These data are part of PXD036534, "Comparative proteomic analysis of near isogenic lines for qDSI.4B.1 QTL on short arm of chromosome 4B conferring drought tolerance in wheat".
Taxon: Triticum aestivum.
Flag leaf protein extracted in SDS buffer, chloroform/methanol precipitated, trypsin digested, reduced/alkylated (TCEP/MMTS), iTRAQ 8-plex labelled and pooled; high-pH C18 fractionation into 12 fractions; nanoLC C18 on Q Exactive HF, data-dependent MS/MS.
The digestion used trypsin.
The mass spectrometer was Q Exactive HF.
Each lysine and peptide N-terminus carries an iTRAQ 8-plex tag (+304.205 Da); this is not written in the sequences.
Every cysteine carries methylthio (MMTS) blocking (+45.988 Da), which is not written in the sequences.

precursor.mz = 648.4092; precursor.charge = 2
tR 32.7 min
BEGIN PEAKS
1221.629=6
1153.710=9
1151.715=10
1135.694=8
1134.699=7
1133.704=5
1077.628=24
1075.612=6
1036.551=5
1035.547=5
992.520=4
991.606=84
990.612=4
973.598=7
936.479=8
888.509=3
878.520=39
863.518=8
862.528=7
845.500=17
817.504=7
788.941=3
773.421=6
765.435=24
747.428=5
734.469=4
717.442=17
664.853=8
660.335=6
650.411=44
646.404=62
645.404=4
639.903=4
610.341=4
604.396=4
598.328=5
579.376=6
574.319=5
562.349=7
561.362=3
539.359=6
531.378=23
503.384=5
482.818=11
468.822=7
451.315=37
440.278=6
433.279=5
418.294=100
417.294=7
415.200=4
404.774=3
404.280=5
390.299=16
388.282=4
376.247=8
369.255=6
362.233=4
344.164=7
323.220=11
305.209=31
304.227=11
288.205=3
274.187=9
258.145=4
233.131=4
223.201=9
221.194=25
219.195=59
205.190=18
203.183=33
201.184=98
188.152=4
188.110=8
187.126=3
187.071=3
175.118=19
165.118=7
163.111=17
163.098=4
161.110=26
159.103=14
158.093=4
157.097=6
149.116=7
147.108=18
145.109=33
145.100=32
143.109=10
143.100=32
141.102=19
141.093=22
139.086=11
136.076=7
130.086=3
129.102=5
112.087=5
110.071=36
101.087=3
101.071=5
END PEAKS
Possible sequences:
  ILDAGAK | very likely
Elemental formula: C44[13C]14H102N14[15N]2O16
Theoretical neutral mass: 1294.8070 Da
Backbone bonds with an ion: 5 of 6
Fragment annotation: 451.315 y1 | 579.376 y3 | 650.411 y4 | 765.435 y5 | 878.520 y6 | 418.294 b1 | 531.378 b2 | 646.404 b3 | 717.442 b4 | 845.500 b6 | 561.362 y3-H2O | 562.349 y3-NH3 | 747.428 y5-H2O | 390.299 a1 | 503.384 a2 | 817.504 a6 | 305.209 cleaved tag